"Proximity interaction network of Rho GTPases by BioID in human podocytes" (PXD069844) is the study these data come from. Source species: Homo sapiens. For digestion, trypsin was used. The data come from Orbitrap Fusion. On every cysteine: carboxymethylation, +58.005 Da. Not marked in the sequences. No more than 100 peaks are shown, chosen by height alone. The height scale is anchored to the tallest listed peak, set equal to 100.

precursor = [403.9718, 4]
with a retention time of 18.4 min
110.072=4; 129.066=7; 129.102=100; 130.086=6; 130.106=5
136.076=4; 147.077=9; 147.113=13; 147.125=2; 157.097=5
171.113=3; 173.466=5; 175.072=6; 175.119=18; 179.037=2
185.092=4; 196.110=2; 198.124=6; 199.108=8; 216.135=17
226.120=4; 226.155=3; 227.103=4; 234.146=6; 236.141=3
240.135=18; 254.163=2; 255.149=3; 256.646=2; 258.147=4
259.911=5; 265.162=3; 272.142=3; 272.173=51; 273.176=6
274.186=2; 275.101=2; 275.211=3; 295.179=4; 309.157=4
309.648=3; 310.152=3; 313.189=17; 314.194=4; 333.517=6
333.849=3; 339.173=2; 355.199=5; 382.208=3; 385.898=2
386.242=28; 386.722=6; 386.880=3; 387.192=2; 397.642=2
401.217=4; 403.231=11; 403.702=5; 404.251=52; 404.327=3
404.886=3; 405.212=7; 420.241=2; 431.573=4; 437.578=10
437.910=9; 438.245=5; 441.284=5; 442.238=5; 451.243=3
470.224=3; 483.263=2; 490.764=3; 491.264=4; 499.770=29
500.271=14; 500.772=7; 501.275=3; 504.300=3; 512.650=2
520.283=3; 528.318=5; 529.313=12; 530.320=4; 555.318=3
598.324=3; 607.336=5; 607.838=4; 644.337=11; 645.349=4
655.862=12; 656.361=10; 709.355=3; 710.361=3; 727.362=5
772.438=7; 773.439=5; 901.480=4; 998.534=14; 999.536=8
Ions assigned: y1 = 175.119 | y2 = 272.173 | y3 = 401.217 | y4 = 529.313 | y4++ = 265.162 | y5 = 644.337 | y6 = 772.438 | y6++ = 386.722 | y6+++ = 258.147 | y7 = 901.480 | y7++ = 451.243 | y8 = 998.534 | y8++ = 499.770 | y8+++ = 333.517 | y10++ = 607.336 | y11++ = 655.862 | y11+++ = 437.578 | b2 = 175.072 | y2-H2O = 254.163 | y2-NH3 = 255.149 | y4-NH3++ = 256.646 | y7-H2O++ = 442.238 | y8-H2O++ = 490.764 | y8-NH3++ = 491.264 | b4-H2O = 382.208 | b5-NH3 = 470.224 | b6-NH3 = 598.324 | a2 = 147.077 | int SKP-H2O = 295.179 | int SKP = 313.189 | int KPE = 355.199 | int KPSK = 441.284 | y2 13C = 273.176 | int SKP 13C = 314.194 | y8+++ 13C = 333.849 | y11+++ 13C = 437.910 | y11+++ 13C2 = 438.245 | y8++ 13C = 500.271 | y8++ 13C2 = 500.772 | y8++ 13C3 = 501.275 | y4 13C = 530.320 | y10++ 13C = 607.838 | y11++ 13C = 656.361 | y6 13C = 773.439 | y8 13C = 999.536
Assignment: SSKPSKPEKDKEPR (confident)
Calculated mass: 1611.8580 Da; Error: +0.0 ppm; Stretches of unproven order: S5-K6